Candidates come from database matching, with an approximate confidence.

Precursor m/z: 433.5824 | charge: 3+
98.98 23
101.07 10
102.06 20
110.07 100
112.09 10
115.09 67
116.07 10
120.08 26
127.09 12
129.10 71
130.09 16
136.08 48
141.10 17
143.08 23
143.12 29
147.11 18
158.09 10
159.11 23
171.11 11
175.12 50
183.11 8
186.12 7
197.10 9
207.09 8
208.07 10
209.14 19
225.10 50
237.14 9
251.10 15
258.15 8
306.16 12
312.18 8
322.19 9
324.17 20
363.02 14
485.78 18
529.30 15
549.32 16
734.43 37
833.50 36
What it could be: {"AAVSHVK(cam)QVFR": 0.90}
Modifications: carbamidomethylation on K7 | Chemical formula: C58H95N19O15 | Monoisotopic mass: 1297.7255 Da | Precursor error: -0.1 ppm | Share of listed intensity explained: 65% | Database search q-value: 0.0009 | Observed mass: 1297.725 Da | Stretches of unproven order: Q8-V9
Annotation: 101.07 immonium Q | 110.07 immonium H | 112.09 immonium R-NH3 | 115.09 a2 | 120.08 immonium F | 143.08 b2 | 143.12 int(AV-CO) | 158.09 y1-NH3 | 171.11 int(AV) | 175.12 y1 | 197.10 int(SH-CO) | 207.09 int(SH-H2O) | 209.14 int(HV-CO) | 225.10 int(SH) | 237.14 int(HV) | 258.15 int(AVS) | 306.16 int(VSH-H2O) | 322.19 y2 | 324.17 int(VSH) | 485.78 y7²⁺ | 529.30 y8²⁺ | 549.32 y4 | 734.43 y5 | 833.50 y6

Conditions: Protease: trypsin. Fragmentation by HCD.